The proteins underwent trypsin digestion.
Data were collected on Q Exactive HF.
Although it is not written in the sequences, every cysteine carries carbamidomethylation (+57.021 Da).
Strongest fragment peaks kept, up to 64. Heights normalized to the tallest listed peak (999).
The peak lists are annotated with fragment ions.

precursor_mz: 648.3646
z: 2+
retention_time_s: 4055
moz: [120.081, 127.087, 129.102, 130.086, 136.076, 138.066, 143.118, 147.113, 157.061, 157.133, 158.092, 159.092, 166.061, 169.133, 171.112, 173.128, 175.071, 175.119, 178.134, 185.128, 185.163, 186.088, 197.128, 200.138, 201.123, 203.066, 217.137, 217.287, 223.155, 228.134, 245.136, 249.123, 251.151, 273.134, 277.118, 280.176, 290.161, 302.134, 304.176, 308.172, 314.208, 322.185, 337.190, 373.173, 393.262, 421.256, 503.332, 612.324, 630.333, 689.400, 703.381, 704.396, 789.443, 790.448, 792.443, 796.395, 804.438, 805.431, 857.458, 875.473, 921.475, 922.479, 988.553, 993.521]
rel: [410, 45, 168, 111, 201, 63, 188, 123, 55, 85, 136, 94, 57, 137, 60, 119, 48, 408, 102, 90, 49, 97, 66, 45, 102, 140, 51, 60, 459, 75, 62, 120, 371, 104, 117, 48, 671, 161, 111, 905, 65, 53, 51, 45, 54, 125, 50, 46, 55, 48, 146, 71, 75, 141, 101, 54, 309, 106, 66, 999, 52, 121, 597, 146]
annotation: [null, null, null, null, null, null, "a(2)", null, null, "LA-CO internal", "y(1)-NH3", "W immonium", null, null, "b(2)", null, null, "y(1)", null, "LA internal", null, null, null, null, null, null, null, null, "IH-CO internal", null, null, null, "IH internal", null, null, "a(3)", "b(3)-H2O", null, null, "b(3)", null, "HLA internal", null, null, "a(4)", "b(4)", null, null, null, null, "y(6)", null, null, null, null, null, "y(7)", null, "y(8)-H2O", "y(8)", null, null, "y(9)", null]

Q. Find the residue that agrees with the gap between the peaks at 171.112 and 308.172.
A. The interval measures 137.060 and matches histidine (H), residue mass 137.059.

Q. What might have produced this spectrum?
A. GIHLATGTWIAR, very high

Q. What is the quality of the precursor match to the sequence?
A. The expected m/z is 648.3646, making the error 0.0 ppm.

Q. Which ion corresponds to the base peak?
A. That peak, m/z 875.473, is y(8): the last 8 residues (ATGTWIAR), charge 1+.

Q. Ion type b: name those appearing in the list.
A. b2, b3 and b4.